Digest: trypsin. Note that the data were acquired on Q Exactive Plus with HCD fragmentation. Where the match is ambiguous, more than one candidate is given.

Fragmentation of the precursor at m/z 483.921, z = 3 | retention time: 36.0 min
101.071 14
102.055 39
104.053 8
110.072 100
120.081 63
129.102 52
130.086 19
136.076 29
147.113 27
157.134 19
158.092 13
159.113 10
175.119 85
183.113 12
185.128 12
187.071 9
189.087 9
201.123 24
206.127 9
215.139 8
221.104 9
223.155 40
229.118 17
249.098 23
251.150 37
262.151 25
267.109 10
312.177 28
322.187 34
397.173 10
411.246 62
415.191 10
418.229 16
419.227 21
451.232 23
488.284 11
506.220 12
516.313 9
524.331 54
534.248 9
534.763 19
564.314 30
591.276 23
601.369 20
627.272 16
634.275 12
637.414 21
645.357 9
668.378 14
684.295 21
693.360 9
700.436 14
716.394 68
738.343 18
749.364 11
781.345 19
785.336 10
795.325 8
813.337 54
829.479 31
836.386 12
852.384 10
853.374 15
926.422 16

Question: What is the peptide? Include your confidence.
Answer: EREPDGELLVHR [99%]

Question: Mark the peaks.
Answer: immonium H at 110.072; y1 at 175.119; y3 at 411.246; b7 at 813.337; y4 at 524.331; a1 at 102.055; y2 at 312.177; b6 at 684.295; y5 at 637.414; b8 at 926.422; b5 at 627.272; y1-NH3 at 158.092; b3 at 415.191; y3 2+ at 206.127; b7-H2O at 795.325